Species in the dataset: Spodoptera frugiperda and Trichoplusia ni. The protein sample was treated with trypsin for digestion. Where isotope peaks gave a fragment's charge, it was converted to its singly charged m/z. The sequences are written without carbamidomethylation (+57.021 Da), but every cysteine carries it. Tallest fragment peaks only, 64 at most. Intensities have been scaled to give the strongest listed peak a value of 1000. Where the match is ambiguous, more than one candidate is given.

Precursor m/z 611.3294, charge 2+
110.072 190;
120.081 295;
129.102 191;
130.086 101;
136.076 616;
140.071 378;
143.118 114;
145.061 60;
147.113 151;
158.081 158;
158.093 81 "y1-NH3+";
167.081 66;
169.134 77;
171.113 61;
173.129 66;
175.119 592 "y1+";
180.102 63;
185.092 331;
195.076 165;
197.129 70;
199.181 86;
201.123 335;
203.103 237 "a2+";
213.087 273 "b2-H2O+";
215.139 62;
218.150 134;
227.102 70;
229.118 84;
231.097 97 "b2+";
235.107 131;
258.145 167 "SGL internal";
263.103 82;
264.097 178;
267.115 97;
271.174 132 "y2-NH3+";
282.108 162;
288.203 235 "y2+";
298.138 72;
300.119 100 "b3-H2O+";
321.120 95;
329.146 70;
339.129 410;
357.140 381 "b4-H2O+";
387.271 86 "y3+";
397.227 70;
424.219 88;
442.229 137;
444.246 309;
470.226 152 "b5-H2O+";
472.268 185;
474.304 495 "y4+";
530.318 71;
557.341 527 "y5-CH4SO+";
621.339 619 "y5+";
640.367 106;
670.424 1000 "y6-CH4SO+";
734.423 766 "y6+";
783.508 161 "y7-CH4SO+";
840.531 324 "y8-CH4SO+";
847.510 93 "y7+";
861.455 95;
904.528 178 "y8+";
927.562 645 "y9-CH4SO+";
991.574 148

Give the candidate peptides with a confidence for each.
1. ETSGLLM[Oxidation]SVIR (prob. 99%)